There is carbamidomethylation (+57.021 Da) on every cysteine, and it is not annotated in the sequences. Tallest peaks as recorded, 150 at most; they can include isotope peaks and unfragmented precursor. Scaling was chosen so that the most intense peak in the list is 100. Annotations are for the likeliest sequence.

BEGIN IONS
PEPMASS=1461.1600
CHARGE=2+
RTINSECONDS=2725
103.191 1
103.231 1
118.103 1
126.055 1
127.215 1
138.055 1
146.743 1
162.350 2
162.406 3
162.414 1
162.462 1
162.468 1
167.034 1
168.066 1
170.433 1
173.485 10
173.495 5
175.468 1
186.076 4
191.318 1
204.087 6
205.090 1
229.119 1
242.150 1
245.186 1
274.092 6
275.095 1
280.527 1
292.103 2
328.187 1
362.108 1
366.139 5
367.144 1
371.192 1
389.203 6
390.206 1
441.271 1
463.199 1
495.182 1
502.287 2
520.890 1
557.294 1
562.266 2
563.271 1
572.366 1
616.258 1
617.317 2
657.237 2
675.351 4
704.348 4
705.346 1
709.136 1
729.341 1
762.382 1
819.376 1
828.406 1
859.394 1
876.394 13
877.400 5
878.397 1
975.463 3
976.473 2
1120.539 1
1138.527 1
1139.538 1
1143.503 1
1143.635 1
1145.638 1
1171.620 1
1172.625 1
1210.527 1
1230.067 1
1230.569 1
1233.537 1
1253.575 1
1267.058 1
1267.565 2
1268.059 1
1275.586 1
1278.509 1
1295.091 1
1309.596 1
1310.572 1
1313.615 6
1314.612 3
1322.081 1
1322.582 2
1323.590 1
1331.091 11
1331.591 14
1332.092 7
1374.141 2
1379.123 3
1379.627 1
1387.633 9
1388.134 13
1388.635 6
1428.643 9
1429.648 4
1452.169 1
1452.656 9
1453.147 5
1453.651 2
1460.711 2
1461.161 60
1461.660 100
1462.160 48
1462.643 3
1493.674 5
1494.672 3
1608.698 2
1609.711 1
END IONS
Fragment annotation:
ion	m/z
y3	389.203
y4	502.287
y5	617.317
y6	704.348
y7	819.376
y8	876.394
y9	975.463
y10	1138.527
y12	1309.596
y14	1493.674
y15	1608.698
y23++	1230.067
b3	463.199
b4	562.266
b5	675.351
b6	762.382
b9	1143.503
b11	1313.615
b12	1428.643
b22++	1210.527
b23++	1267.058
b24++	1331.091
b25++	1387.633
y3-H2O	371.192
b7-H2O	859.394
b24-H2O++	1322.081
b24-NH3++	1322.582
b25-NH3++	1379.123
parent-NH3++	1452.656
parent++	1461.161
int. EV	229.119
int. LQ	242.150
y3 iso1	390.206
b4 iso1	563.271
y6 iso1	705.346
y8 iso1	877.400
y8 iso2	878.397
y9 iso1	976.473
y10 iso1	1139.538
y23++ iso1	1230.569
b23++ iso1	1267.565
b23++ iso2	1268.059
b11 iso1	1314.612
b24++ iso1	1331.591
b24++ iso2	1332.092
b25-NH3++ iso1	1379.627
b25++ iso1	1388.134
b25++ iso2	1388.635
b12 iso1	1429.648
parent-NH3++ iso1	1453.147
parent-NH3++ iso2	1453.651
parent++ iso1	1461.660
parent++ iso2	1462.160
y14 iso1	1494.672
y15 iso1	1609.711
Best candidate: FWEVISDEHGIDPSGNYVGDSDLQLE
Probability: 99%
Chemical formula: C129H185N31O47
Monoisotopic mass: 2920.3039 Da
Share of listed intensity explained: 81%
Backbone bonds with an ion: 18 of 25
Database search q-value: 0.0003
Protein: Tubulin beta-3 chain (TUBB3, Q13509)
Taxon: Homo sapiens
Peptide ends: one end was not made by the enzyme

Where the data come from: The sample was taken from Homo sapiens. Recorded for this sample: strain: SH-SY5Y; material: conditioned culture medium (secretome); genotype: wild type; medium: serum-free RPMI. Proteins were digested with trypsin. MS/MS on Orbitrap Fusion, fragmentation by HCD.